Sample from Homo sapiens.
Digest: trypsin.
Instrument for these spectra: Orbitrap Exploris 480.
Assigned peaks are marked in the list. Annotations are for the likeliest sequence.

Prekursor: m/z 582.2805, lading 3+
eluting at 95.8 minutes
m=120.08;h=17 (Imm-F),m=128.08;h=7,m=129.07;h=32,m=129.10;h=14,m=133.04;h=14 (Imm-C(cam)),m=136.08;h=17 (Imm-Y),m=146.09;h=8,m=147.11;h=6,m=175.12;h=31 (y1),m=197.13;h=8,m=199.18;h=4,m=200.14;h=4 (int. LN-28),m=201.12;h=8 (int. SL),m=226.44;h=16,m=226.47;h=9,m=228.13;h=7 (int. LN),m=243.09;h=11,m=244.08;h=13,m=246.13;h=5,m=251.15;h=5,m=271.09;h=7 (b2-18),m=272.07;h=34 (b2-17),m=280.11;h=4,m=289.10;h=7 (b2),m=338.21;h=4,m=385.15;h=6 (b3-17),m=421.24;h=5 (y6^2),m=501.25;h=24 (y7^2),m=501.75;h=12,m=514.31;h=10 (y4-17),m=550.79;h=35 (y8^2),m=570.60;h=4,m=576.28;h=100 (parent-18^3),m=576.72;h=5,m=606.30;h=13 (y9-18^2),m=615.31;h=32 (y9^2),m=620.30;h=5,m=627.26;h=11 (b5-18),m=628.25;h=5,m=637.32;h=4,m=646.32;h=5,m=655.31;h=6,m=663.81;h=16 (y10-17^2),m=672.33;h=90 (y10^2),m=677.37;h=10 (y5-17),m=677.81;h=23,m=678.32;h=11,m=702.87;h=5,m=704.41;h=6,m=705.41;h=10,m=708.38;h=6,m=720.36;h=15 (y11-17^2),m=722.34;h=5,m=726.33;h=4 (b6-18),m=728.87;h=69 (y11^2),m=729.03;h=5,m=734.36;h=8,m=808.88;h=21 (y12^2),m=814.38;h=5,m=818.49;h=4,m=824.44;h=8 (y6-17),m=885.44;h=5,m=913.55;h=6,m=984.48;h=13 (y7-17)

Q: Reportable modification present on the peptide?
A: Yes, carbamidomethylation on C2 and carbamidomethylation on C7.

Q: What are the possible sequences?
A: QC[+57.0215]LNEVC[+57.0215]FYSLRR
Confidence in the match: very high, 99%

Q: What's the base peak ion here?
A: Peak at m/z 576.28, assigned parent-18^3: the whole peptide after loss of water.

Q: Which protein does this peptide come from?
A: Microfibrillar-associated protein 2 (MFAP2, P55001), residues 116 to 128.